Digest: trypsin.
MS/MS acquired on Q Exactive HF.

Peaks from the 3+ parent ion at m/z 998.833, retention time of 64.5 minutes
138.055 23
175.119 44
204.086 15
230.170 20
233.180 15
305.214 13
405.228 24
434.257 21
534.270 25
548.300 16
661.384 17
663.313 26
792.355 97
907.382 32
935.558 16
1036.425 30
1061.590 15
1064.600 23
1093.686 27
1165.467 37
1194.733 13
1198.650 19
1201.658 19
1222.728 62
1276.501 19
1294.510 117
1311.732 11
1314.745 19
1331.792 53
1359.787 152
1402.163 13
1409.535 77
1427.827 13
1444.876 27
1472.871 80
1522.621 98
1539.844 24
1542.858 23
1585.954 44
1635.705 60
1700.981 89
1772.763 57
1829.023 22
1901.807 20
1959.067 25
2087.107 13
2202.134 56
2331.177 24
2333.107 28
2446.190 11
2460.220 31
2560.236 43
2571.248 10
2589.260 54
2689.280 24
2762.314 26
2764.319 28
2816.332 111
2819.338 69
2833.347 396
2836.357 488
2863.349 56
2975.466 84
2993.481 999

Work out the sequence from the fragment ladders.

The precursor's neutral mass is 2993.477 Da, given m/z 998.833 and charge 3+.

y-ion series, C-terminus onward, starting at 19.018 (water plus a proton):
y1 175.119: +156.101 = R
y3 405.228: +230.109 = a gap that fits E + T, or M + V (order open)
y4 534.270: +129.042 = E
y5 663.313: +129.043 = E
y6 792.355: +129.042 = E
y7 907.382: +115.027 = D
y8 1036.425: +129.043 = E
y9 1165.467: +129.042 = E
y10 1294.510: +129.043 = E
y11 1409.535: +115.025 = D
y12 1522.621: +113.086 = L/I
y13 1635.705: +113.084 = L/I
y14 1772.763: +137.058 = H
y15 1901.807: +129.044 = E
Step from the final y ion to the whole peptide (MH+): 1092.68 = unidentified residues

b ladder from the N-terminus, baseline proton = 1.007:
b1 434.257: +433.250 = E with the terminal +304.21
b2 548.300: +114.043 = N
b3 661.384: +113.084 = L/I
b4 1093.686: +432.302 = K(+304.21)
b5 1222.728: +129.042 = E
b6 1359.787: +137.059 = H
b7 1472.871: +113.084 = L/I
b8 1585.954: +113.083 = L/I
b9 1700.981: +115.027 = D
b11 1959.067: +258.086 = perhaps E + E

So far the sequence reads (+304.21)-ENLK(+304.21)EHLLDEEEDEEE<230.109>R, with masses in place of the unread parts. Mass does not tell L from I, so L stands for either.

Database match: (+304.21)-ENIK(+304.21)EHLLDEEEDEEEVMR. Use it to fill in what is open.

VM accounts for the 230.109 gap (calc. 230.109).
The peptide's calculated mass is 2993.478 Da.

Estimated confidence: near certain, 99%
Peaks accounted for: 175.119 (y1); 305.214 (whole tag); 405.228 (y3); 434.257 (b1); 534.270 (y4); 548.300 (b2); 661.384 (b3); 663.313 (y5); 792.355 (y6); 907.382 (y7); 1036.425 (y8); 1093.686 (b4); 1165.467 (y9); 1194.733 (a5); 1222.728 (b5); 1276.501 (y10-H2O); 1294.510 (y10); 1331.792 (a6); 1359.787 (b6); 1409.535 (y11); 1444.876 (a7); 1472.871 (b7); 1522.621 (y12); 1585.954 (b8); 1635.705 (y13); 1700.981 (b9); 1772.763 (y14); 1901.807 (y15); 1959.067 (b11)